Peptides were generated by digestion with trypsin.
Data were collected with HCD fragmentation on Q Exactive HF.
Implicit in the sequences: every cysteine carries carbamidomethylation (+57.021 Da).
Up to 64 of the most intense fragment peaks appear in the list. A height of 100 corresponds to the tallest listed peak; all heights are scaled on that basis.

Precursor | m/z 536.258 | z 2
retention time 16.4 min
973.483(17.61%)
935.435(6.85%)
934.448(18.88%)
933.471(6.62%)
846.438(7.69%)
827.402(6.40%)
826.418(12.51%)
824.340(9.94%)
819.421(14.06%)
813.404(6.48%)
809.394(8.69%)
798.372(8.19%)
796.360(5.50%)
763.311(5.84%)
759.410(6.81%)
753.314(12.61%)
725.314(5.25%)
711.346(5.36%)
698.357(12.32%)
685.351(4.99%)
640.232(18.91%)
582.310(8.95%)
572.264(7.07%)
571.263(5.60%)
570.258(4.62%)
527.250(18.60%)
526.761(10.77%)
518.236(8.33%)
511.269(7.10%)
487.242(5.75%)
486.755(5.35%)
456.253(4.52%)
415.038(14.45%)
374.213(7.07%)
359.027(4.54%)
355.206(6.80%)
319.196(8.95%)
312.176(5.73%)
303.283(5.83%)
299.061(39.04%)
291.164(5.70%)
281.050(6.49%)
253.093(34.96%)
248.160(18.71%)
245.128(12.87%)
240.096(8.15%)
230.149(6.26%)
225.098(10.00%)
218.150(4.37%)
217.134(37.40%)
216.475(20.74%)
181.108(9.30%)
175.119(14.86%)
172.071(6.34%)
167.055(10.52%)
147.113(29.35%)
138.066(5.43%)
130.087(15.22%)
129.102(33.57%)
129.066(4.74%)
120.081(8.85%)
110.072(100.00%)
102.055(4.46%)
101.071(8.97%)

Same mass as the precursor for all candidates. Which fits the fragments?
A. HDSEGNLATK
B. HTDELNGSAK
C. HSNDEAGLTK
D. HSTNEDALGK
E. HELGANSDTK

Chosen: A (HDSEGNLATK). Matches (b and y ions) = 8 for A, 3 for B, 5 for C, 3 for D and 4 for E.

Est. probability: 0.99
Fragment ions: 147.113 = y1+; 248.160 = y2+; 319.196 = y3+; 819.421 = y8+; 934.448 = y9+; 253.093 = b2+; 640.232 = b6+; 753.314 = b7+; 129.102 = y1-H2O+; 130.087 = y1-NH3+; 230.149 = y2-H2O+; 225.098 = a2+; 527.250 = parent-H2O++; 102.055 = imm(E); 110.072 = imm(H)